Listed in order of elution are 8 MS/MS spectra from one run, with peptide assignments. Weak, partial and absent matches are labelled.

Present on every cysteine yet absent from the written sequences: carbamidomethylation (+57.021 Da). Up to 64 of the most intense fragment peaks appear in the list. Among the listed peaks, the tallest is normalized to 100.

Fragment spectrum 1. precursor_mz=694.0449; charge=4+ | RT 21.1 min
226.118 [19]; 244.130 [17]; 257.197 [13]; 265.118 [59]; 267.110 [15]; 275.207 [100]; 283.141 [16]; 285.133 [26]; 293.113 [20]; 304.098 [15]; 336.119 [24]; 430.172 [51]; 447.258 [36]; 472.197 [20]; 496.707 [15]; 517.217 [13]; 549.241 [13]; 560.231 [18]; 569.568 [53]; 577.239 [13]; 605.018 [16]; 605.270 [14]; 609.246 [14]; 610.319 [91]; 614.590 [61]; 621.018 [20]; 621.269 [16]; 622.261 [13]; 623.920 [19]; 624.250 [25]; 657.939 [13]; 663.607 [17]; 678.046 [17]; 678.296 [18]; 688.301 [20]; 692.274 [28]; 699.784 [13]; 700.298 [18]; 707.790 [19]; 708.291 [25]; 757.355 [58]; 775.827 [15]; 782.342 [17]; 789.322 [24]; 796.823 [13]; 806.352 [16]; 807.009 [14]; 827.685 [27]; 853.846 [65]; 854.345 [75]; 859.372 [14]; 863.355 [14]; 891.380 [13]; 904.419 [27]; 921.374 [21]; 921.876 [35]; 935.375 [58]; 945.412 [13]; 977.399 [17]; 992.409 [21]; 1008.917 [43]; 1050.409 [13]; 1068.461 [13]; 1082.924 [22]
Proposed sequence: YEHFDKGDYQDHGNYFM(ox)YGDKK (very high)
Explained intensity: 70%
Protein match: Uncharacterized protein (pdam_00012809, A0A3M6T7Y9)
Location: 175-196
Identified fragments: 244.130 [internal-DK], 257.197 [y2-H2O], 265.118 [a2], 267.110 [internal-EH], 275.207 [y2], 285.133 [internal-HF], 293.113 [b2], 336.119 [internal-GDY], 430.172 [b3], 447.258 [y4], 472.197 [internal-HGNY], 496.707 [b8++], 549.241 [a4], 569.568 [b14+++], 577.239 [b4], 610.319 [y5], 621.018 [y20++++], 621.269 [y20++++ iso1], 623.920 [b15+++], 624.250 [b15+++ iso1], 678.046 [prec-CH4SO++++], 678.296 [prec-CH4SO++++ iso1], 688.301 [y11++], 692.274 [b5], 699.784 [b11++], 757.355 [y6], 796.823 [b13++], 827.685 [y20+++], 853.846 [b14++], 854.345 [b14++ iso1], 859.372 [b7-H2O], 891.380 [y14++], 904.419 [y7], 935.375 [b15++], 945.412 [y16-CH4SO++], 977.399 [y16++], 992.409 [b8], 1008.917 [b16++]

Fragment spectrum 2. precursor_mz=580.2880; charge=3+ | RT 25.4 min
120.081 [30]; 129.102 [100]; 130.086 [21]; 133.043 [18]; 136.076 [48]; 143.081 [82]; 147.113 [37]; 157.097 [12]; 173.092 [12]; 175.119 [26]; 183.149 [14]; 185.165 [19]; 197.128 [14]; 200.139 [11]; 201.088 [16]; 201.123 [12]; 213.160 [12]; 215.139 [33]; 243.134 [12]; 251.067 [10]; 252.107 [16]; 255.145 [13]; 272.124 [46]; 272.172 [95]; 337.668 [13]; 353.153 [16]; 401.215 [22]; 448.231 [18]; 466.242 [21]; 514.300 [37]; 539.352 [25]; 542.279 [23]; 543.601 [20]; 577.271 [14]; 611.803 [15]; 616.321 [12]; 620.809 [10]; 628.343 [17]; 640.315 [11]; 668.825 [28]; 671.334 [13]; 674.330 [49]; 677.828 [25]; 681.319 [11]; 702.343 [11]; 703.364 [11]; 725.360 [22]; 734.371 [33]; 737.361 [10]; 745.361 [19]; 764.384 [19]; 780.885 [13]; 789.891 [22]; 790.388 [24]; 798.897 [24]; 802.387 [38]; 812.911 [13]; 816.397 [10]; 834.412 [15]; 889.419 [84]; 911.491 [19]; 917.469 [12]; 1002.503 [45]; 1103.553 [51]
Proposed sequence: AAEIGGHTLSGACLEPR (very high)
Explained intensity: 62%
Identified fragments: 133.043 [C(cam) immonium], 143.081 [b2], 173.092 [internal-AE-CO], 175.119 [y1], 197.128 [internal-TL-H2O], 201.088 [internal-AE], 201.123 [internal-LS], 215.139 [internal-TL], 243.134 [internal-EI], 252.107 [internal-GGH], 255.145 [y2-NH3], 272.124 [b3], 272.172 [y2], 337.668 [y5++], 401.215 [y3], 514.300 [y4], 611.803 [y11-H2O++], 620.809 [y11++], 640.315 [y12-H2O++], 668.825 [y13-H2O++], 674.330 [y5], 677.828 [y13++], 725.360 [y14-H2O++], 734.371 [y14++], 737.361 [b8], 745.361 [y6], 789.891 [y15-H2O++], 790.388 [y15-H2O++ iso1], 798.897 [y15++], 802.387 [y7], 834.412 [y16++], 889.419 [y8], 1002.503 [y9], 1103.553 [y10]

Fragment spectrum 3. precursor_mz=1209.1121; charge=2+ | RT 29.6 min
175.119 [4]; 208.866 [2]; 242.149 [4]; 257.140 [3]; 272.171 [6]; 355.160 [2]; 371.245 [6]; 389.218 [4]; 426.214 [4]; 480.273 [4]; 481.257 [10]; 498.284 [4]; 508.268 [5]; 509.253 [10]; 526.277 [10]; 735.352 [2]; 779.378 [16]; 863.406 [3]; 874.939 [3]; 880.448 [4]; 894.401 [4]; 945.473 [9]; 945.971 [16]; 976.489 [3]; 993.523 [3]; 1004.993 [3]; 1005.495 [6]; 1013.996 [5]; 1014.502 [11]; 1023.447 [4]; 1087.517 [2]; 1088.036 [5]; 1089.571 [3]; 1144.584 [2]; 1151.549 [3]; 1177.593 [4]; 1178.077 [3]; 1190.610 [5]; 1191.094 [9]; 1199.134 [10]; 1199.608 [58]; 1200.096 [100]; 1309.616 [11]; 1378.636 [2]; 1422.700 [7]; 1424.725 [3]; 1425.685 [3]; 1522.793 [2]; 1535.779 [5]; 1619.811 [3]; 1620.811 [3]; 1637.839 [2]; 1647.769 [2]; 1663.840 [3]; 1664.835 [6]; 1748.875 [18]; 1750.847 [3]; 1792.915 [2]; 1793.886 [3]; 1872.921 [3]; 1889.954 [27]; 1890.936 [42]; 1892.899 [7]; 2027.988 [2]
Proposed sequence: LAQEAGVPEGCVNVIHGTVDPVR (low)
Identified fragments: 175.119 [y1], 371.245 [y3], 874.939 [y16++], 880.448 [y8], 1200.096 [prec-H2O++], 1522.793 [y14], 1748.875 [y16]
Looks chimeric with: QLFHPEQLITGKEDAANNYAR (2+, m/z 1208.11): 242.149 [b2], 389.218 [b3], 526.277 [b4], 779.378 [y7], 894.401 [y8], 1023.447 [y9], 1151.549 [y10], 1309.616 [y12], 1422.700 [y13], 1535.779 [y14], 1663.840 [y15]

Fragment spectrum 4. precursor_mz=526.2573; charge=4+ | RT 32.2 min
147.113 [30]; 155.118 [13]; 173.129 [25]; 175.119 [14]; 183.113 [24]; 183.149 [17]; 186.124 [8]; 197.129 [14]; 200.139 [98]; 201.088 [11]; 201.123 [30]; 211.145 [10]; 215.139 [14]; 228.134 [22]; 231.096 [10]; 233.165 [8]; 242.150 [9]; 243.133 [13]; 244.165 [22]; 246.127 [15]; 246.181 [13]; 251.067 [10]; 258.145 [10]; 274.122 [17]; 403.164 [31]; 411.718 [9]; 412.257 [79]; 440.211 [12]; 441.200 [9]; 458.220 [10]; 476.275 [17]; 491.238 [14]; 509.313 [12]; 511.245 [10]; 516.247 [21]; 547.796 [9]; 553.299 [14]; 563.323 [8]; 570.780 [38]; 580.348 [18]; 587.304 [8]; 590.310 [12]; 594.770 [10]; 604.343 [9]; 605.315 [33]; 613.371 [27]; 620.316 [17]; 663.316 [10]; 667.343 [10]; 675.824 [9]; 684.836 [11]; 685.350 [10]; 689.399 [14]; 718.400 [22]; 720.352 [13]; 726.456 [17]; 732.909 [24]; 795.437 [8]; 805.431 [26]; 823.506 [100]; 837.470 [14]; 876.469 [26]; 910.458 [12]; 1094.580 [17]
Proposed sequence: CLELFAEVTEDKDNYKK (very high)
Explained intensity: 21%
Identified fragments: 147.113 [y1], 246.127 [a2], 274.122 [b2], 403.164 [b3], 511.245 [y8-H2O++], 516.247 [b4], 570.780 [y9++], 620.316 [y10++], 663.316 [b5], 667.343 [y5], 675.824 [y11-H2O++], 684.836 [y11++], 720.352 [y12++], 795.437 [y6], 910.458 [y7]

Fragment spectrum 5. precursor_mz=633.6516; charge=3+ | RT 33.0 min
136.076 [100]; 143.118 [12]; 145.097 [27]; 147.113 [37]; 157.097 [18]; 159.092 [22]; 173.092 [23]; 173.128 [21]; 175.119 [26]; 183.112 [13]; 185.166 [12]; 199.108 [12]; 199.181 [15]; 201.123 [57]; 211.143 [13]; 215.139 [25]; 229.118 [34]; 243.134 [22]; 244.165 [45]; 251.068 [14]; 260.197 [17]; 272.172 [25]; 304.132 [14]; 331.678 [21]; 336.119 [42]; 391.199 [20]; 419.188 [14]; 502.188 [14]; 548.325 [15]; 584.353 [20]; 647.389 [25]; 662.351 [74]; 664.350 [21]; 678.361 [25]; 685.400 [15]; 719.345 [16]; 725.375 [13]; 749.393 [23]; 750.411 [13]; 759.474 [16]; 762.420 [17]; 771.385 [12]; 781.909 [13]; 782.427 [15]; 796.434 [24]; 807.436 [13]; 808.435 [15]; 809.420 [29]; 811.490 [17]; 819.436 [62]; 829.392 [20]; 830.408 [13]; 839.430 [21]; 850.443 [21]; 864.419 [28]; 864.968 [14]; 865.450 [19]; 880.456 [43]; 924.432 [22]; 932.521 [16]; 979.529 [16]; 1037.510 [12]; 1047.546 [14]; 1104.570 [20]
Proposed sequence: GVVTGNNDYVAFPTGYPK (high)
Explained intensity: 26%
Identified fragments: 136.076 [Y immonium], 147.113 [y1], 157.097 [b2], 244.165 [y2], 331.678 [y6++], 662.351 [y6], 809.420 [y7], 880.456 [y8], 979.529 [y9]

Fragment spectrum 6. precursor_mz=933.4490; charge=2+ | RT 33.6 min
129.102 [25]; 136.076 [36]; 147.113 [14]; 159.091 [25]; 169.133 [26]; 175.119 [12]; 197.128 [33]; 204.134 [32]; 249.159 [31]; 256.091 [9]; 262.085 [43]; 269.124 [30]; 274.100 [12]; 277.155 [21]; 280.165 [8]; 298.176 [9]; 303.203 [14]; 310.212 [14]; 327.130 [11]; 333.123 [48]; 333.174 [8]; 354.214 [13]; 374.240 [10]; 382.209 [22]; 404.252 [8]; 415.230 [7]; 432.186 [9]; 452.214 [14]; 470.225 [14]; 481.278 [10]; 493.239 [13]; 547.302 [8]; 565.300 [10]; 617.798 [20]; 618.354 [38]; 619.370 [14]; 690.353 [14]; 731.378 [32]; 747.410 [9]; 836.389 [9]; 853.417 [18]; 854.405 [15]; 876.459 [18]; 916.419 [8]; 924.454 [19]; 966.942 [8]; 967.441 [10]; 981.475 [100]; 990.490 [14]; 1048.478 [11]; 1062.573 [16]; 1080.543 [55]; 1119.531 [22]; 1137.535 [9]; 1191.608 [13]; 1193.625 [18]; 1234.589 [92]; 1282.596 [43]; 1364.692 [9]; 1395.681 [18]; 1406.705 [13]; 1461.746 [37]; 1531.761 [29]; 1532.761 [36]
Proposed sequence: ASDWSQESVDLTTLDAK (high)
Explained intensity: 14%
Protein match: Uncharacterized protein (pdam_00005321, A0A3M6U3G1)
Location: 611-627
Identified fragments: 129.102 [y1-H2O], 147.113 [y1], 159.091 [W immonium], 256.091 [b3-H2O], 274.100 [b3], 333.174 [y3], 547.302 [y5], 854.405 [y15++], 876.459 [y8], 924.454 [prec-H2O++], 1062.573 [y10], 1191.608 [y11], 1406.705 [y13]
Looks chimeric with: GDTPVIYENEEPFAVGK (2+, m/z 932.95): 204.134 [y2], 303.203 [y3], 374.240 [y4], 470.225 [b5], 990.490 [y9], 1119.531 [y10], 1282.596 [y11], 1395.681 [y12]

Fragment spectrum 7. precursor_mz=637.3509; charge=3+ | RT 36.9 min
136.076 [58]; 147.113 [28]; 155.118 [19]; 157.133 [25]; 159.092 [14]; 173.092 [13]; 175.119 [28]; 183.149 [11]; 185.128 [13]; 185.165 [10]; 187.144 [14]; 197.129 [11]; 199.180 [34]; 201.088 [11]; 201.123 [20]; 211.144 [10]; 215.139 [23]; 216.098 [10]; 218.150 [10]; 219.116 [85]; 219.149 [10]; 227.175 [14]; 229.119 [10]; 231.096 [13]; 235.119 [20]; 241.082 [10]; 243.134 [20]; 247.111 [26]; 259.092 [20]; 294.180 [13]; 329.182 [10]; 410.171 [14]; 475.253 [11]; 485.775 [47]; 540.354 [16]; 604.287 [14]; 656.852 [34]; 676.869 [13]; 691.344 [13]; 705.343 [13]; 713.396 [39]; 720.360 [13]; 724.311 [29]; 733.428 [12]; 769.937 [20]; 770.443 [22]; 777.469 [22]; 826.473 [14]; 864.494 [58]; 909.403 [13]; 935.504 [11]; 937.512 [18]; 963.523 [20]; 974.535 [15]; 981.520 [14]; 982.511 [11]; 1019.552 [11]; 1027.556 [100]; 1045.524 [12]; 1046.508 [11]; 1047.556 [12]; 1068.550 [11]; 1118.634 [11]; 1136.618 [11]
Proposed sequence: EEILLNIDPVRGDSALR (high)
Explained intensity: 21%
Identified fragments: 175.119 [y1], 231.096 [a2], 241.082 [b2-H2O], 259.092 [b2], 485.775 [y9++], 656.852 [y12++], 713.396 [y13++], 769.937 [y14++], 770.443 [y14++ iso1], 826.473 [y15++], 1068.550 [y10-NH3], 1136.618 [b10]

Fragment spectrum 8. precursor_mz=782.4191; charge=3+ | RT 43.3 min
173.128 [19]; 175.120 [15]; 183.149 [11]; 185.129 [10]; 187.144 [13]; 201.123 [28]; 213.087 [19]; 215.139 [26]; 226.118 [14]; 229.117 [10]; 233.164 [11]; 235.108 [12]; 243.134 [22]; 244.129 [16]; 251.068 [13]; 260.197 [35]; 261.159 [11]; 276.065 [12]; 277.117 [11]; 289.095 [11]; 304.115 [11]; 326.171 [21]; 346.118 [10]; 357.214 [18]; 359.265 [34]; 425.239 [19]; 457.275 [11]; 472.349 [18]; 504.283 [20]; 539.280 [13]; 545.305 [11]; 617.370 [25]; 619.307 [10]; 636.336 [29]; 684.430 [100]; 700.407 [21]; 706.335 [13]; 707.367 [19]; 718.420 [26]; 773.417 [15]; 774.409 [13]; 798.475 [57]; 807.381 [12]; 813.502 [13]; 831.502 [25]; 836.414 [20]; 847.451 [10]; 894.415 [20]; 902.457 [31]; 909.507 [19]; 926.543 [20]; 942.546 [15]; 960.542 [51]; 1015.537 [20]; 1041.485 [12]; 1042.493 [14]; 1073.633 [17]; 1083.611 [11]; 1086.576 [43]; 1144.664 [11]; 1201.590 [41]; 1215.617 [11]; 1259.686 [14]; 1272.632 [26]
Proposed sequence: DKIFLTIELADCQNPDIVLK (very high)
Explained intensity: 69%
Identified fragments: 185.129 [internal-LA], 187.144 [internal-LT-CO], 201.123 [internal-DI-CO], 213.087 [internal-PD], 215.139 [internal-LT], 226.118 [b2-H2O], 229.117 [internal-DI], 233.164 [internal-IF-CO], 243.134 [internal-IE], 244.129 [b2], 260.197 [y2], 261.159 [internal-IF], 276.065 [internal-DC], 289.095 [internal-CQ], 326.171 [internal-PDI], 357.214 [b3], 359.265 [y3], 425.239 [internal-PDIV], 472.349 [y4], 504.283 [b4], 617.370 [b5], 684.430 [y6], 700.407 [b6-H2O], 718.420 [b6], 798.475 [y7], 813.502 [b7-H2O], 831.502 [b7], 909.507 [y8-NH3], 926.543 [y8], 942.546 [b8-H2O], 960.542 [b8], 1073.633 [b9], 1086.576 [y9], 1144.664 [b10], 1201.590 [y10], 1259.686 [b11], 1272.632 [y11]

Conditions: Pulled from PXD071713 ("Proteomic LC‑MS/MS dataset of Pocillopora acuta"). Taxonomy: Pocillopora acuta. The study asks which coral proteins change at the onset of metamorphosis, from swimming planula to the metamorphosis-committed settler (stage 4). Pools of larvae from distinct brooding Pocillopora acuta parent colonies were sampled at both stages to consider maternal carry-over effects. Pools of 10 larvae extracted with TFA and neutralised with Tris, reduced (TCEP), alkylated (chloroacetamide), trypsin-digested and C18-desalted. NanoLC on CSH C18 with a 45 min gradient, Q Exactive HF, positive ESI, Top20 DDA. Sample details: material: whole larvae (pool of 10); time: stage 4 settler. The digesting enzyme was trypsin. Spectra from Q Exactive HF, fragmentation method HCD.